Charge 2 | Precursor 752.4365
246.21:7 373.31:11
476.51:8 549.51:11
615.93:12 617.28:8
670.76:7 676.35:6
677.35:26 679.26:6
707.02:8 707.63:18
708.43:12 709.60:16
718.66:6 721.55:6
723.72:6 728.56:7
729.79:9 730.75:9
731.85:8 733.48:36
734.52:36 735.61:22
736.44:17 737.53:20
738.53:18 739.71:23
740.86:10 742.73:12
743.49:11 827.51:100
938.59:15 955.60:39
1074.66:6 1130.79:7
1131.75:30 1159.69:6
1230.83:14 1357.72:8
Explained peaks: 246.21 is a2, 373.31 is b3, 615.93 is y12++, 718.66 is y7-H2O, 1074.66 is y10, 1131.75 is y11, 1230.83 is y12
Rank 1: C[Carbamidomethyl]IVGLQPNGTIVVK[Label:13C(6)]
Confidence: 55%
Alternative assignments: none of these [45%]
Observed mass: 1502.858 Da

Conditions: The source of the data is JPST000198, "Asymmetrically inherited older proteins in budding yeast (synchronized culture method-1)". Sample organism: Saccharomyces cerevisiae. Recorded for this sample: material: mother cells; treatment: alpha-factor synchronization; time: one cell cycle after G1 release; fraction: fraction 19. Proteins were subjected to digestion with trypsin. Data were collected on LTQ Orbitrap. Expect fragment mass errors of up to 0.5 m/z.